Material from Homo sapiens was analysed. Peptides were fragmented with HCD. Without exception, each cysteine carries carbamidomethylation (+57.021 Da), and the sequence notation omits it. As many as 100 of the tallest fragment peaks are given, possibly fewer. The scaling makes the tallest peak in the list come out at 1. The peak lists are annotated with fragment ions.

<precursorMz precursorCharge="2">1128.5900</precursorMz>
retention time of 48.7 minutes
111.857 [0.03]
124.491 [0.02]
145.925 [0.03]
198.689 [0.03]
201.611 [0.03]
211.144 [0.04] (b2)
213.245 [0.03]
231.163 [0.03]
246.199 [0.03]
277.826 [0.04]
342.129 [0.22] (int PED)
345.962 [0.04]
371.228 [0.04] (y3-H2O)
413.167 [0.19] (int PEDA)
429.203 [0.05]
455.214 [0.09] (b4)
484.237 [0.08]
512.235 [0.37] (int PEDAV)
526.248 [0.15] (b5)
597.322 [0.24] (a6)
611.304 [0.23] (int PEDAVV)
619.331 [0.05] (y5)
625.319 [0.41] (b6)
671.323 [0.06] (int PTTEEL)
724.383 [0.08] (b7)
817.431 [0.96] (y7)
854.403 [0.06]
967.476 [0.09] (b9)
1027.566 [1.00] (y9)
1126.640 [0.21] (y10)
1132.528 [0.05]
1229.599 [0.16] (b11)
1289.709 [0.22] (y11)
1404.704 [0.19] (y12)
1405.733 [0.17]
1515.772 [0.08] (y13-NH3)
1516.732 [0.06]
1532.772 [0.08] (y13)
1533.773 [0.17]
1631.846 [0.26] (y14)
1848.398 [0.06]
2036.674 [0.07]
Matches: {"LPEDAVVQDYVPIPTTEELK": "very high, 99%"}
Molecular formula: C102H162N22O35; Precursor mass error: +3.6 ppm; Bond coverage: 11 of 19; Species: Homo sapiens; Precursor neutral mass: 2255.165 Da